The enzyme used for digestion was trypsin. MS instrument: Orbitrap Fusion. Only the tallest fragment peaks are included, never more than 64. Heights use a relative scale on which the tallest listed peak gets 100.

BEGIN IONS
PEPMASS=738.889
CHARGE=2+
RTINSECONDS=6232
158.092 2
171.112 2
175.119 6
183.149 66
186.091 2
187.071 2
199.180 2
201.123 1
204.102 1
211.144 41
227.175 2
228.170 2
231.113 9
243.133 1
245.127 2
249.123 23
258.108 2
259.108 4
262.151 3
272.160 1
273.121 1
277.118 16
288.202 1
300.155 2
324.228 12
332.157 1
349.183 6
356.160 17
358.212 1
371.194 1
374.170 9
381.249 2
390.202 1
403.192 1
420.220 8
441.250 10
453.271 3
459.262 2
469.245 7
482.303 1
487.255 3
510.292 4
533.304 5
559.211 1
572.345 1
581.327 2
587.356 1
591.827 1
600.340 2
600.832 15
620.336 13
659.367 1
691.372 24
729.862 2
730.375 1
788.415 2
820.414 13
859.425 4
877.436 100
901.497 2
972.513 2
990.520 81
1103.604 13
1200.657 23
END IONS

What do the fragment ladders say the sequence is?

The precursor has m/z 738.889 and charge 2+, which gives a neutral mass of 1475.763 Da.

The y series goes from the C-terminus, and its starting value is water plus a proton (19.018):
y1 175.119: +156.101 = R
y2 262.151: +87.032 = S
y3 349.183: +87.032 = S
y4 420.220: +71.037 = A
y5 533.304: +113.084 = L/I
y6 620.336: +87.032 = S
y7 691.372: +71.036 = A
y8 820.414: +129.042 = E
y9 877.436: +57.022 = G
y10 990.520: +113.084 = L/I
y11 1103.604: +113.084 = L/I
y12 1200.657: +97.053 = P
Between the last y ion and the whole peptide (MH+): 276.11 = a mass that would fit E + F

b ions read from the N-terminal end; the starting point is a proton (1.007):
b2 277.118: +276.111 = a mass that would fit E + F
b3 374.170: +97.052 = P
b4 487.255: +113.085 = L/I
b5 600.340: +113.085 = L/I

These singly charged ions give only part of the sequence: <gap 276.111>PLLGEASLASSR. L = Leu or Ile.

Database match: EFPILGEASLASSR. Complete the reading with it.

EF weighs 276.111, for the gap of 276.111.
The whole peptide comes to 1475.762 Da, against 1475.763 measured.

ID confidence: 0.99
Marked peaks: 158.092 y1-NH3+ | 171.112 int(LG) | 175.119 y1+ | 183.149 int(PI-CO) | 187.071 int(GE) | 199.180 int(IL-CO) | 201.123 int(SL) | 211.144 int(PI) | 227.175 int(IL) | 245.127 y2-NH3+ | 249.123 a2+ | 258.108 int(GEA) | 259.108 b2-H2O+ | 262.151 y2+ | 272.160 int(ASL) | 277.118 b2+ | 300.155 int(LGE) | 324.228 int(PIL) | 332.157 y3-NH3+ | 349.183 y3+ | 356.160 b3-H2O+ | 358.212 int(FPI) | 371.194 int(LGEA) | 374.170 b3+ | 381.249 int(PILG) | 403.192 y4-NH3+ | 420.220 y4+ | 459.262 a4+ | 469.245 b4-H2O+ | 487.255 b4+ | 510.292 int(PILGE) | 533.304 y5+ | 572.345 a5+ | 581.327 int(PILGEA) | 591.827 y12-H2O++ | 600.340 b5+ | 600.832 y12++ | 620.336 y6+ | 691.372 y7+ | 730.375 precursor-NH3++ | 820.414 y8+ | 859.425 y9-H2O+ | 877.436 y9+ | 972.513 y10-H2O+ | 990.520 y10+ | 1103.604 y11+ | 1200.657 y12+